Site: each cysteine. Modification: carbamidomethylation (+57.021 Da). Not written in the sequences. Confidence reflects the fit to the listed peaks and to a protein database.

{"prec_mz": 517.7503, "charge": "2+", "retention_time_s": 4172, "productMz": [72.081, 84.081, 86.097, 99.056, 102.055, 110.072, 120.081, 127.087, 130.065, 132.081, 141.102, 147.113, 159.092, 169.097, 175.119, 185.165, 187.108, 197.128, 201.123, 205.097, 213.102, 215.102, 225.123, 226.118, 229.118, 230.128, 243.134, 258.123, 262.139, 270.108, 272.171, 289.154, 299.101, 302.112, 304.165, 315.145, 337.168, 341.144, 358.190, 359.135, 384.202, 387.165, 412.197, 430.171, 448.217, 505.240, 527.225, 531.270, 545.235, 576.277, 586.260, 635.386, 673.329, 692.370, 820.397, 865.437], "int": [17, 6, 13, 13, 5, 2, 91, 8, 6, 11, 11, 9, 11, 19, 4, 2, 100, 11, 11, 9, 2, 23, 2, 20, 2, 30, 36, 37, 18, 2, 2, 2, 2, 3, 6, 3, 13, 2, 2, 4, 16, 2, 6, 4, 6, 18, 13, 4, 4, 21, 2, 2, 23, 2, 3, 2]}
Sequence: DVFPAGWDK [0.99]
Formula: C49H67N11O14 | Calculated mass: 1033.4869 Da | Mass error: -0.8 ppm | Matched intensity: 64% | Protein: Phosphomannomutase (SEC53, P07283) | Location: 188-196 | Protein's organism: Saccharomyces cerevisiae | Stretches of unproven order: D1-V2
Peak assignments: y1 147.113 | y2 262.139 | y3 448.217 | y4 505.240 | y5 576.277 | y6 673.329 | y6^2 337.168 | y7 820.397 | b2 215.102 | a2 187.108 | internal PA-28 141.102 | internal PA 169.097 | internal PAG 226.118 | internal WD 302.112 | internal AGW 315.145 | internal GWD 359.135 | internal PAGW 412.197 | internal AGWD 430.171 | internal PAGWD 527.225 | V immonium 72.081 | K-17 immonium 84.081 | F immonium 120.081 | W immonium 159.092

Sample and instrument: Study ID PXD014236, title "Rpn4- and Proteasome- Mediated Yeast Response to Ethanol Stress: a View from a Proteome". The biological source of the sample is Saccharomyces cerevisiae. Proteolysis was carried out with trypsin. Recorded on Q Exactive HF.